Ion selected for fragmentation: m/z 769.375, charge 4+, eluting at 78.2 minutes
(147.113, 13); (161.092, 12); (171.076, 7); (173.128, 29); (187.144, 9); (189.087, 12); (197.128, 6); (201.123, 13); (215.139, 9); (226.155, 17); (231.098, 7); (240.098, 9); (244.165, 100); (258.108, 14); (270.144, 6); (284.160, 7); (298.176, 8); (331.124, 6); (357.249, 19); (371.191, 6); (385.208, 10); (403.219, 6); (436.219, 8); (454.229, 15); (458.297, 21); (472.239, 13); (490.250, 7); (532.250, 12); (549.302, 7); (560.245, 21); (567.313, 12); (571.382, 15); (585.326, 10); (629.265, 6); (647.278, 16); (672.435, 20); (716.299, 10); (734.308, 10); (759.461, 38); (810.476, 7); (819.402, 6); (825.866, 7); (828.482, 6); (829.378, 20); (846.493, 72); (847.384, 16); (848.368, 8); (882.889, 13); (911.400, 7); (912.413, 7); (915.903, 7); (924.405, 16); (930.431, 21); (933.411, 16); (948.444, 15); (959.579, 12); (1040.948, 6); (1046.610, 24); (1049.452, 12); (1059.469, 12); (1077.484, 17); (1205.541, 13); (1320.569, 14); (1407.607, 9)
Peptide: TSSFHSSLTEQDSKDNTYSLSSTLTLPK (confidence 0.99)
Modifications: none
Molecular formula: C131H208N34O51
Calculated mass: 3073.4728 Da
Explained intensity: 82%
Backbone bonds with an ion: 22 of 27
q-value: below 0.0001
Measured neutral mass: 3073.471 Da
Peaks accounted for: 147.113: y1, 244.165: y2, 357.249: y3, 458.297: y4, 571.382: y5, 672.435: y6, 759.461: y7, 846.493: y8, 959.579: y9, 1046.610: y10, 189.087: b2, 560.245: b5, 647.278: b6, 734.308: b7, 948.444: b9, 1077.484: b10, 1205.541: b11, 1320.569: b12, 1407.607: b13, 825.866: b15++, 882.889: b16++, 933.411: b17++, 226.155: y2-H2O, 828.482: y8-H2O, 171.076: b2-H2O, 258.108: b3-H2O, 629.265: b6-H2O, 716.299: b7-H2O, 829.378: b8-H2O, 930.431: b9-H2O, 1059.469: b10-H2O, 924.405: b17-H2O++, 1049.452: b19-H2O++, 161.092: a2, 532.250: a5, 173.128: int. SL-CO, 187.144: int. LT-CO, 197.128: int. LT-H2O, 201.123: int. SL, 215.139: int. LT, 231.098: int. TE, 331.124: int. QDS, 403.219: int. STLT, 472.239: int. LTEQ

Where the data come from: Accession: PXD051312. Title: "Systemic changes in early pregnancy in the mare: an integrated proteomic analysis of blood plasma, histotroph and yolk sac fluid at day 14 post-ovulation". The sample under study is from Equus caballus. The protein sample was treated with trypsin for digestion. Fragmentation by HCD.